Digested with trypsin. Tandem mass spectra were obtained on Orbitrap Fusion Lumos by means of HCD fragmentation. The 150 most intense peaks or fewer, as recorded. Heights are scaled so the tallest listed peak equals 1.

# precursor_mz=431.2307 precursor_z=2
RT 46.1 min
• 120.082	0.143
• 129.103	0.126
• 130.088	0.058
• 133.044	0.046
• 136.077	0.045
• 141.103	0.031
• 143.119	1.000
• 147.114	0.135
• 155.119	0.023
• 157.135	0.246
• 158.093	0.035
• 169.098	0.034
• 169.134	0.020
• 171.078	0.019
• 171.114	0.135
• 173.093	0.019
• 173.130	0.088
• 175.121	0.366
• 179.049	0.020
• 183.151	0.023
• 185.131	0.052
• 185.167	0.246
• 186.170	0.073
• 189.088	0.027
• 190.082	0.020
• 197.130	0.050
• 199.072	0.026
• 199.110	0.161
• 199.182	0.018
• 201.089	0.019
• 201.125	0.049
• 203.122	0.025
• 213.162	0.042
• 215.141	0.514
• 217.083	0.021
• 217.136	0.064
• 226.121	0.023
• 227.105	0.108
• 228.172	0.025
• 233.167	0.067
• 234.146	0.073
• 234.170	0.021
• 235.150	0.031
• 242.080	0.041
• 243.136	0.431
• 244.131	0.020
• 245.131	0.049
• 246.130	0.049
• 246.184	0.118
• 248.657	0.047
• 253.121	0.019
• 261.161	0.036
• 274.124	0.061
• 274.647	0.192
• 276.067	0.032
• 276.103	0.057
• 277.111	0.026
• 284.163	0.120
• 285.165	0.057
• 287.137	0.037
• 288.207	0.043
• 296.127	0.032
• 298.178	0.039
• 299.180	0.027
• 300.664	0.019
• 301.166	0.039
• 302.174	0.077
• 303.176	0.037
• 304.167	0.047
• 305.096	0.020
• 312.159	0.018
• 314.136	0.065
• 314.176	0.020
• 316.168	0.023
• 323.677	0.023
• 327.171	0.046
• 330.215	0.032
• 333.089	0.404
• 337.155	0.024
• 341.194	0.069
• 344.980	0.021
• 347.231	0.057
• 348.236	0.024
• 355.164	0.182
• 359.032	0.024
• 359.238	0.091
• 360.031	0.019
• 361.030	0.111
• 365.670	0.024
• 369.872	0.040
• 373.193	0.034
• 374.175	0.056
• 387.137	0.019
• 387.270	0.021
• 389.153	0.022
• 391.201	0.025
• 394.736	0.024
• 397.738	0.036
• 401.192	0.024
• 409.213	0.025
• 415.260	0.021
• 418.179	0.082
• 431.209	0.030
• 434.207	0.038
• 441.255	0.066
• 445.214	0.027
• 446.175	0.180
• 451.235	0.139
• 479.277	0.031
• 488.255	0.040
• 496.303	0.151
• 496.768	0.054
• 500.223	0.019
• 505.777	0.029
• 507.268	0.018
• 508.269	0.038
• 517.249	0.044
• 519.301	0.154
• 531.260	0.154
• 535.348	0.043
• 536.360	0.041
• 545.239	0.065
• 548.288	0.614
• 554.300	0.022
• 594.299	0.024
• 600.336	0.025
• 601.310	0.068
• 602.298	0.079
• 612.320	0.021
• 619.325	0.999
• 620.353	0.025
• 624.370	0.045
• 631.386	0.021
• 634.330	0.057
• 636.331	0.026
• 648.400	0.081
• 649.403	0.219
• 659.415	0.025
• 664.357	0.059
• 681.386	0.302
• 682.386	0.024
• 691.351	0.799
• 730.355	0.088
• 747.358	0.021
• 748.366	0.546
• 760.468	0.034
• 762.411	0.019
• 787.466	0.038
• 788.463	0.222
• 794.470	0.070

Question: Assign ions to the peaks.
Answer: 175.121 is y1, 304.167 is y2, 451.235 is y3, 548.288 is y4, 274.647 is y4 2+, 619.325 is y5, 748.366 is y6, 243.136 is b2, 314.176 is b3, 158.093 is y1-NH3, 287.137 is y2-NH3, 434.207 is y3-NH3, 531.260 is y4-NH3, 601.310 is y5-H2O, 602.298 is y5-NH3, 730.355 is y6-H2O, 215.141 is a2, 316.168 is int(APF), 374.175 is int(PFE), 445.214 is int(EAPF), 120.082 is F immonium

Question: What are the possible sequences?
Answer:
1. IEAPFER (confidence 99%)

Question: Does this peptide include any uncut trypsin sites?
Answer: Count: 0.

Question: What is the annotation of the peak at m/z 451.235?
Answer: m/z 451.235, ion y3, the last 3 residues (FER), charge 1+.

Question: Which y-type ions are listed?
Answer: y1, y2, y3, y4, y5 and y6.

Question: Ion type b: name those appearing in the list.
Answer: b2 and b3.